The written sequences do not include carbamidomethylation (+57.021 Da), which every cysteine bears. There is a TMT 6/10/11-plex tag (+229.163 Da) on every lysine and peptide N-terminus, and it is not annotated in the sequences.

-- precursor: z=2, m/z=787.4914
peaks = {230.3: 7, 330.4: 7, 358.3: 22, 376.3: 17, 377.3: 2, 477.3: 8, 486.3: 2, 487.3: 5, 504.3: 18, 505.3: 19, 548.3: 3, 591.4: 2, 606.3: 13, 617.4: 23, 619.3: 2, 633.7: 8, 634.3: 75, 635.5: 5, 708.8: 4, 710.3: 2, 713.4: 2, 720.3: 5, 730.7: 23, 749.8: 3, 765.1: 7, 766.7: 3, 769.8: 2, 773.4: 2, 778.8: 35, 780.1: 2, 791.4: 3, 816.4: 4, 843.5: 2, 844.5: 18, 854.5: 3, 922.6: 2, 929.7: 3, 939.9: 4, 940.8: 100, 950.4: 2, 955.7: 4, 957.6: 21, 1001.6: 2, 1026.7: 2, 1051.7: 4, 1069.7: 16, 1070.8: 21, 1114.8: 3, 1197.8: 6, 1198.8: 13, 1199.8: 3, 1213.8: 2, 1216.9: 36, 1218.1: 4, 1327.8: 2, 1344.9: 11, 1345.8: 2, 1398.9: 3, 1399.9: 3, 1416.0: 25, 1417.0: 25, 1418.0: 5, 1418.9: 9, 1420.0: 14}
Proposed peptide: QFEPILLQK - 0.99
Chemical formula: C69[13C]8H126N14[15N]2O18
Monoisotopic mass: 1572.9645 Da
Precursor error: +2.4 ppm
Source protein: BOS complex subunit NCLN (PAPYR_1996, A0ABQ8UQJ0)
Protein's organism: Paratrimastix pyriformis
Residues the ladder does not order: P4-I5
Ions assigned:
330.4 → a1
358.3 → b1
376.3 → y1
377.3 → y1 M+1
477.3 → a2
486.3 → y2-H2O
504.3 → y2
505.3 → b2
606.3 → a3
617.4 → y3 or b3-NH3
634.3 → b3
635.5 → b3 M+1
713.4 → b4-H2O
730.7 → y4
778.8 → prec-H2O^2+
816.4 → a5
844.5 → b5
929.7 → a6
940.8 → y6
957.6 → b6
1051.7 → y7-H2O
1069.7 → y7
1070.8 → b7
1198.8 → b8
1216.9 → y8

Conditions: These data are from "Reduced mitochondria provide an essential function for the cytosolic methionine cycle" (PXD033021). The sample was obtained from Paratrimastix pyriformis. Experimental condition: material: cells; tmt channels: differential centrifugation subcellular fractions (LOPIT). The proteins had been digested by trypsin. MS instrument: Orbitrap Fusion | fragmentation: CID. Fragment masses are of low resolution, good to about 0.5 m/z.